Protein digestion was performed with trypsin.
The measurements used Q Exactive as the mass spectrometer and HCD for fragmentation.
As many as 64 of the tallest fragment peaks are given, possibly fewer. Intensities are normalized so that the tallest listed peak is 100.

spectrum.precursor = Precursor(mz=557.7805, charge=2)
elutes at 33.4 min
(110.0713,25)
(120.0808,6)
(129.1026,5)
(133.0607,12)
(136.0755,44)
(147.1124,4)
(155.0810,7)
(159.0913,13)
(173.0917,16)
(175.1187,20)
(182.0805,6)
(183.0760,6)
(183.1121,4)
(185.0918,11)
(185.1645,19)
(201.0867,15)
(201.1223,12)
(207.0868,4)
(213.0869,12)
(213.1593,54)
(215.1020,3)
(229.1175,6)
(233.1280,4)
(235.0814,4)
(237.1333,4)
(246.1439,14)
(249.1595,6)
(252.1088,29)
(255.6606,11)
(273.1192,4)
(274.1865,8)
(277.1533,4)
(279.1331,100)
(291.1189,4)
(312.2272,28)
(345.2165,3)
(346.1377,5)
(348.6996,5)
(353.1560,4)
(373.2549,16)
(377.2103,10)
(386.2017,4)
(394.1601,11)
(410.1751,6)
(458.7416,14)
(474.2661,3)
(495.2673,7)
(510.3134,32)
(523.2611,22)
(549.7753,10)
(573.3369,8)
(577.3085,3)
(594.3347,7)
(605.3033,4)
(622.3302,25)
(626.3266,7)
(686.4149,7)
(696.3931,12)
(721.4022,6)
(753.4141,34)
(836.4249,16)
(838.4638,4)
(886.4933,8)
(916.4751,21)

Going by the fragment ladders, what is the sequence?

The 2+ precursor at m/z 557.7805 corresponds to a neutral mass of 1113.546 Da.

Reading the y ions from the C-terminus, with water plus a proton (19.018) as the start:
y1 182.0805: +163.0627 = Y
y2 279.1331: +97.0526 = P
y3 394.1601: +115.0270 = D
The gap from the last y ion to the whole peptide (MH+) is 720.39, which corresponds to an unassigned stretch

b series from the N-terminal end, starting value H+ (1.007):
b2 252.1088: +251.1015 = a gap that could be H + N
b3 353.1560: +101.0472 = T
b4 410.1751: +57.0191 = G
b5 523.2611: +113.0860 = L/I
b6 622.3302: +99.0691 = V
b7 721.4022: +99.0720 = V
b8 836.4249: +115.0227 = D
Subtracting water and the last b ion from MH+: 260.12 = a gap that could be L/I + M(+15.99), or P + Y

So far the sequence reads <251.1015>TGLVVDPY, with masses in place of the unread parts. Each L may be isoleucine.

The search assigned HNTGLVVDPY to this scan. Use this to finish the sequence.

Gap 251.1015 -> HN (251.102)
Whole peptide: calculated 1113.545 Da, measured 1113.546.

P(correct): 99%
Identified fragments: 279.1331 (y2), 136.0755 (imm. Y), 252.1088 (b2), 312.2272 (int LVV), 622.3302 (b6), 110.0713 (imm. H), 523.2611 (b5), 836.4249 (b8), 394.1601 (y3), 495.2673 (a5), 594.3347 (a6), 721.4022 (b7), 410.1751 (b4), 182.0805 (y1), 353.1560 (b3), 605.3033 (b6-NH3), 235.0814 (b2-NH3), 386.2017 (int NTGL), 273.1192 (int NTG)